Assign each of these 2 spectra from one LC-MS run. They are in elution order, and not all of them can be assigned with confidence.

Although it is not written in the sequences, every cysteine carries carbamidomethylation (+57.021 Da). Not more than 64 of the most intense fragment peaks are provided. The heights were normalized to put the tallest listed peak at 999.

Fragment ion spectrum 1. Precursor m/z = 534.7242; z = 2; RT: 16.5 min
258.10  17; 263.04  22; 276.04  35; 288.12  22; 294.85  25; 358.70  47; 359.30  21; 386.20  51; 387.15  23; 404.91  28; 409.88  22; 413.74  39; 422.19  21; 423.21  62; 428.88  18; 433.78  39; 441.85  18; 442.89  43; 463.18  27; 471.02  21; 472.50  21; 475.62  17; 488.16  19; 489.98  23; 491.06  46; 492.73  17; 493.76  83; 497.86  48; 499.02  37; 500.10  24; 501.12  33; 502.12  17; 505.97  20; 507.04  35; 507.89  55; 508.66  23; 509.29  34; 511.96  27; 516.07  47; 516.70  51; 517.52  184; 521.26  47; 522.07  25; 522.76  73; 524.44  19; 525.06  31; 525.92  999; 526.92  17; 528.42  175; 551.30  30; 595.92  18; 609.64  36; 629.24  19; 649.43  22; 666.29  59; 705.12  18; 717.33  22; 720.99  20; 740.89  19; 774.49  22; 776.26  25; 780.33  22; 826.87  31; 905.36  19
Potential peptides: no confident match

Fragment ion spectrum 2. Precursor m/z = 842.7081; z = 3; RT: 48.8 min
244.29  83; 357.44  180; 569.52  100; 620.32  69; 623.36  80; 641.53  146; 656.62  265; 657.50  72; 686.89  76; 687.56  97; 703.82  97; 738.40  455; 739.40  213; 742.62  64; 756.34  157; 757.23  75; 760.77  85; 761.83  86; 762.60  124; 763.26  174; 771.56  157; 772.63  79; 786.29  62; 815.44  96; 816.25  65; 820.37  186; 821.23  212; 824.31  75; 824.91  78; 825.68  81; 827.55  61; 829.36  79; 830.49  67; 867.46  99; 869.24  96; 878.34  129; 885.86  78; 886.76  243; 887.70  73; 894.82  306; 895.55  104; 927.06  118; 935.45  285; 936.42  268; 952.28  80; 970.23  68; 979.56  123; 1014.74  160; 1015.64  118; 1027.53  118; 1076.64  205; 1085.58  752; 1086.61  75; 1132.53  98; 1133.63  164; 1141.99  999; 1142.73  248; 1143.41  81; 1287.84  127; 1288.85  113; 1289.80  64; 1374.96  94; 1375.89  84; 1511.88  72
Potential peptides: unassigned

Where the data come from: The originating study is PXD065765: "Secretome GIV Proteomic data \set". Species: Grouper iridovirus. Three biological replicates of infected-cell supernatant were analysed; no uninfected control runs are included. Enzyme used for proteolysis: trypsin. MS2 spectra: CID, acquired on LTQ Orbitrap Velos. The fragment scans are low resolution (about ±0.5 m/z).